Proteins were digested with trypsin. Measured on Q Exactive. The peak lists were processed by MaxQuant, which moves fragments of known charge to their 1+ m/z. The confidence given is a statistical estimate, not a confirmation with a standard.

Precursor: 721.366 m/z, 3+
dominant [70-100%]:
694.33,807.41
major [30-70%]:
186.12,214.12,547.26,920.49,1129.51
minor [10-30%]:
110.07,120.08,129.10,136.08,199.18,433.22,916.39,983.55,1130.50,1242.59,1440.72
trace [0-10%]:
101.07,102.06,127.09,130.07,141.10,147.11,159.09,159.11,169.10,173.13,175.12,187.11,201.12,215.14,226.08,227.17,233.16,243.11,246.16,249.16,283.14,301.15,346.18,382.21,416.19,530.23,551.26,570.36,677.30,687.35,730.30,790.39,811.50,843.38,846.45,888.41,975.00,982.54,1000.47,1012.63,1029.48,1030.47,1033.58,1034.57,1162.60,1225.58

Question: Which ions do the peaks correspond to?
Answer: 175.12 [y1], 346.18 [y3], 433.22 [y4], 547.26 [y5], 694.33 [y6], 807.41 [y7], 920.49 [y8], 1033.58 [y9], 975.00 [y18^2+], 214.12 [b2], 301.15 [b3], 1000.47 [b10], 1129.51 [b11], 1242.59 [b12], 416.19 [y4-NH3], 530.23 [y5-NH3], 677.30 [y6-NH3], 790.39 [y7-NH3], 283.14 [b3-H2O], 382.21 [b4-H2O], 1225.58 [b12-NH3], 186.12 [a2], 159.11 [int. VS-CO], 169.10 [int. VS-H2O], 187.11 [int. VS], 199.18 [int. II-CO], 227.17 [int. II], 102.06 [imm E], 120.08 [imm F]

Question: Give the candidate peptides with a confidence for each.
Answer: NVSVGKDDNAEIILFNSGNR
Reliability: near certain